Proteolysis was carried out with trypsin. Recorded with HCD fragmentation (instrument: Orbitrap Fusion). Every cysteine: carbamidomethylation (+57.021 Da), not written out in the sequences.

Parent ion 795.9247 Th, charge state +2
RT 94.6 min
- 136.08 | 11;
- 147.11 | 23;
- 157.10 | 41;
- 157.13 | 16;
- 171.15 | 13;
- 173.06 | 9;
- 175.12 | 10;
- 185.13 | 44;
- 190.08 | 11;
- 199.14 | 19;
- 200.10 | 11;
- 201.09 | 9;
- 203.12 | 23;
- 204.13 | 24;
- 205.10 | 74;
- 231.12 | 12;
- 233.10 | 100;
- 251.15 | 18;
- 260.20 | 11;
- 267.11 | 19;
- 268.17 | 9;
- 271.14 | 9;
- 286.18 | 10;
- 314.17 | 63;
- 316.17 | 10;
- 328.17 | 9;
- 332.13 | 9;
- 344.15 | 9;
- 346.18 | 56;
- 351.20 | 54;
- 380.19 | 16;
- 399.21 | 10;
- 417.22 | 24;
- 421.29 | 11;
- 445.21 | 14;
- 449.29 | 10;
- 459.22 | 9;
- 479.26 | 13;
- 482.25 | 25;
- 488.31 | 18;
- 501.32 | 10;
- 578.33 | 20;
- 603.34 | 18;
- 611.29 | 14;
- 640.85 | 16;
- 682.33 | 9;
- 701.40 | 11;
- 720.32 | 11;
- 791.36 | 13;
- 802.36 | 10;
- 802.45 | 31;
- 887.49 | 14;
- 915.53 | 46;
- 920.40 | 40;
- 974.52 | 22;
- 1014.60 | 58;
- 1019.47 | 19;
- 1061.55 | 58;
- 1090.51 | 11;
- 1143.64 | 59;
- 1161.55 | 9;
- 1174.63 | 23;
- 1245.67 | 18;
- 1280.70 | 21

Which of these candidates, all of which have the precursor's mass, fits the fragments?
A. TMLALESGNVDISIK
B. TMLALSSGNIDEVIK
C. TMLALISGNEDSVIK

B fits best.

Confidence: 99%
Marked peaks:
233.10: b2
205.10: a2
1061.55: y10
346.18: b3
417.22: b4
1174.63: y11
147.11: y1
974.52: y9
603.34: y5
1245.67: y12
488.31: y4
887.49: y8
260.20: y2
399.21: b4-H2O
316.17: internal-MLA
328.17: b3-H2O
344.15: internal-DEV
Another precursor seems to contribute: VVLHEVLTAELAAAR, 2+, precursor 796.46. Ions: y1 175.12, b2 199.14, b4 449.29, y5 501.32, b5 578.33, y7 701.40, y8 802.45, y9 915.53, y10 1014.60, y11 1143.64, y12 1280.70